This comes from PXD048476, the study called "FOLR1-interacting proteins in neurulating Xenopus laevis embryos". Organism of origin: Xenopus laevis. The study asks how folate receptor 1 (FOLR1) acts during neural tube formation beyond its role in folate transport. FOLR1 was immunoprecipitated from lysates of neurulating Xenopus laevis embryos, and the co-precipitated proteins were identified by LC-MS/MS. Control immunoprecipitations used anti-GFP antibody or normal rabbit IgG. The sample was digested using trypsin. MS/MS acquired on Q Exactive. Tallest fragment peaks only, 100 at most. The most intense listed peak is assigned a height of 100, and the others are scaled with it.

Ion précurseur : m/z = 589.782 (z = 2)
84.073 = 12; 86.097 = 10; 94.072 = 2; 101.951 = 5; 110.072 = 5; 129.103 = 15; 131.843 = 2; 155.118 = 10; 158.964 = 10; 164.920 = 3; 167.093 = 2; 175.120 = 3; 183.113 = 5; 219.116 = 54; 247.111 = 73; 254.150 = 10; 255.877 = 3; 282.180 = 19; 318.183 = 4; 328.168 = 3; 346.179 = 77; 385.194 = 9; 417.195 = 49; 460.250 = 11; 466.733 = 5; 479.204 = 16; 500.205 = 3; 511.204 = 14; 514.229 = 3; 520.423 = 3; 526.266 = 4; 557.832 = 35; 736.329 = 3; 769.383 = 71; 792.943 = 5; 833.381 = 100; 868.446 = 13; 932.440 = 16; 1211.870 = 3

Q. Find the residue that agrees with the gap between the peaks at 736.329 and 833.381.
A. The gap comes to 97.052. The residue that fits is proline (P), residue mass 97.053.

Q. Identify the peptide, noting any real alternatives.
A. M[+15.9949]VVPM[+15.9949]ESPTR
Posterior probability: 99%

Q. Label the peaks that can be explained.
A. y1 = 175.12; b2-CH4SO = 183.11; a2 = 219.12; b2 = 247.11; b3-CH4SO = 282.18; a3 = 318.18; b3-H2O = 328.17; b3 = 346.18; y7-CH4SO²⁺ = 385.19; y7²⁺ = 417.20; y4 = 460.25; y8²⁺ = 466.73; b5-CH4SO = 526.27; y6 = 736.33; y7-CH4SO = 769.38; y7 = 833.38; y8-CH4SO = 868.45

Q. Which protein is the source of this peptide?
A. Cytochrome c oxidase subunit 2 (mt-co2, P00407), residues 142 to 151 (not unique: other genes encoding it, 2).

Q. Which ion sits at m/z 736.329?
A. The annotation at m/z 736.329 is y6, which stands for the last 6 residues (MESPTR), charge 1+.

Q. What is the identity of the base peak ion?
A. The ion y7 accounts for m/z 833.381: the last 7 residues (PMESPTR), charge 1+.

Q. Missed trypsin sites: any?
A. Zero.